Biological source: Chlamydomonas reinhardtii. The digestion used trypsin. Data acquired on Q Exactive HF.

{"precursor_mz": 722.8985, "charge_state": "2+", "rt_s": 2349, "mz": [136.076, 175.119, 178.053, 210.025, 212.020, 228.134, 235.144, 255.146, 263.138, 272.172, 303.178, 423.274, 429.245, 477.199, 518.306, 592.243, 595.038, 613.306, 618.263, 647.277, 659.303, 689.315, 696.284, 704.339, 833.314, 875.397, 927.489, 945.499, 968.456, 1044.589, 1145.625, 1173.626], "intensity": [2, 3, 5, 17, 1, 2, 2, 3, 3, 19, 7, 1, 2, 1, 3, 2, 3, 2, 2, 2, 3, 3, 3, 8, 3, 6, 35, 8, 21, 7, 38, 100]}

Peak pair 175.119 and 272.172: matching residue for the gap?
The step is 97.053; proline (P) has residue mass 97.053 and matches it.

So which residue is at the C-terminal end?
R, arginine.

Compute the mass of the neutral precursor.
The m/z less the proton mass (1.00728), all multiplied by 2, is 1443.782 Da.

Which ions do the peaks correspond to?
y1 +R 175.119
y2 +P 272.172
y9 927.489
b2 +YV 263.138
b4 +VR 518.306
b10 1044.589
b11 +E 1173.626
y2-NH3 255.146
a2 235.144
a11 1145.625
immonium Y 136.076

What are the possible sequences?
* YVVRPSSGVVEPR (confidence 0.99)